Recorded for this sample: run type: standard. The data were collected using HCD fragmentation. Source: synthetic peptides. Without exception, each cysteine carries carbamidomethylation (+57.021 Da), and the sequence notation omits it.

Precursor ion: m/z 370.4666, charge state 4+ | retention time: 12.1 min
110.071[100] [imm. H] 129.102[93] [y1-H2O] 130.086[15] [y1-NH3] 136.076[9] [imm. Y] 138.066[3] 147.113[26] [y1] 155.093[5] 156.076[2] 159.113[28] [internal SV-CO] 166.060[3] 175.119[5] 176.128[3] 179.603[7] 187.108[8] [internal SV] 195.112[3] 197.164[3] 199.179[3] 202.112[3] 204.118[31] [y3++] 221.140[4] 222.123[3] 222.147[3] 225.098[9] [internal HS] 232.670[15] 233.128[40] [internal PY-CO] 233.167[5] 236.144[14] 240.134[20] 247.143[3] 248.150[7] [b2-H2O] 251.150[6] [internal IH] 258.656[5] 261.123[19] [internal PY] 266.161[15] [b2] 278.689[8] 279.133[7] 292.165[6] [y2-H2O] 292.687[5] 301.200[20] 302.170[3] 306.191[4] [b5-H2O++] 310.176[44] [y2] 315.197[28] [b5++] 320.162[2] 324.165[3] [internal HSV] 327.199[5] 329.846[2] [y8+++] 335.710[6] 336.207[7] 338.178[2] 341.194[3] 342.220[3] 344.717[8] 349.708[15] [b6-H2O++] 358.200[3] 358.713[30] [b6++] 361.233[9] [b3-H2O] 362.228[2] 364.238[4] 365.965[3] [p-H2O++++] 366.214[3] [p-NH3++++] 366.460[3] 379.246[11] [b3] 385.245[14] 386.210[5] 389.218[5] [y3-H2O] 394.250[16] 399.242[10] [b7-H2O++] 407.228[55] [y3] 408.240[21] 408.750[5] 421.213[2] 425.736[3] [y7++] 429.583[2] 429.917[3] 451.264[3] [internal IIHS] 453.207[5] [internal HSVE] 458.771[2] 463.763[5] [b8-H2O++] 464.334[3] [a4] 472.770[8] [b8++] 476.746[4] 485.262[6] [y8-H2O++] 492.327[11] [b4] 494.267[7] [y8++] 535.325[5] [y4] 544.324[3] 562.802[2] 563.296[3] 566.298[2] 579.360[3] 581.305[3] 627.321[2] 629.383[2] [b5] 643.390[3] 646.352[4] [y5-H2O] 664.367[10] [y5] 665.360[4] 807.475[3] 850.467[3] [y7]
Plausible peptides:
- HKIIHSVEKPYK (prob. 0.99)
PTMs: none; Error: -2.2 ppm; Matched intensity: 70%; Backbone bonds with an ion: 10 of 11; Measured neutral mass: 1477.837 Da; Order taken from the database: H1-K2